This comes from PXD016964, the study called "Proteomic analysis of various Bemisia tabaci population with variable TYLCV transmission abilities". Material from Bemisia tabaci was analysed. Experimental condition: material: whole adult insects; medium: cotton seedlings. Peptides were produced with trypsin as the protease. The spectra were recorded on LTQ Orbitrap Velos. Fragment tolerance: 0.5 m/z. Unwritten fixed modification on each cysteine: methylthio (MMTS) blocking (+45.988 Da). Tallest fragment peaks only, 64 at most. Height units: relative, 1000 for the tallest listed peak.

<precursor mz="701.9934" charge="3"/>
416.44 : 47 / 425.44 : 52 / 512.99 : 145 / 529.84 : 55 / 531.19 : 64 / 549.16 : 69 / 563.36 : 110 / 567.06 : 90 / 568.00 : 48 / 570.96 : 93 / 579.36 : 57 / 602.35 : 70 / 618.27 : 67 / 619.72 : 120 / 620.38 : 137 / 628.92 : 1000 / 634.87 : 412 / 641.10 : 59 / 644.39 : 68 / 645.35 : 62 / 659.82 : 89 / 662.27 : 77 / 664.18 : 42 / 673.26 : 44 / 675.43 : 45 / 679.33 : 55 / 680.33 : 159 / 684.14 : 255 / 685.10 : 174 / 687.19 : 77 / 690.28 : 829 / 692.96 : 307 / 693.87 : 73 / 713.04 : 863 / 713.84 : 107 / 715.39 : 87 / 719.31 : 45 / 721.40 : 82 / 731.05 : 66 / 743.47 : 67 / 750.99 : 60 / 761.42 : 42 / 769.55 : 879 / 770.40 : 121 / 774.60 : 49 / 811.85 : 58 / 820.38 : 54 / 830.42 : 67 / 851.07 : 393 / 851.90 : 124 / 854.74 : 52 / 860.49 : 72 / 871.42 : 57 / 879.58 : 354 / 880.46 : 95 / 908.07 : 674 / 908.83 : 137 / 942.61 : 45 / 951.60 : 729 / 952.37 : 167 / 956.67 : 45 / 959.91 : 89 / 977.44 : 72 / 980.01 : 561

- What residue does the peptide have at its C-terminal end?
  Residue: arginine (R).

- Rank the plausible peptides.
  1. DSSGGYLGELTHQNNDLQR - 99%

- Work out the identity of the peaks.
  512.99 (y8²⁺); 531.19 (y4); 549.16 (b6-H2O); 563.36 (y9²⁺); 567.06 (b6); 619.72 (y10²⁺); 634.87 (y17³⁺); 662.27 (b7-H2O); 673.26 (b13²⁺); 680.33 (b7); 684.14 (y11²⁺); 713.04 (y12²⁺); 719.31 (b8-H2O); 721.40 (b14-H2O²⁺); 769.55 (y13²⁺); 851.07 (y14²⁺); 879.58 (y15²⁺); 908.07 (y16²⁺); 951.60 (y17²⁺)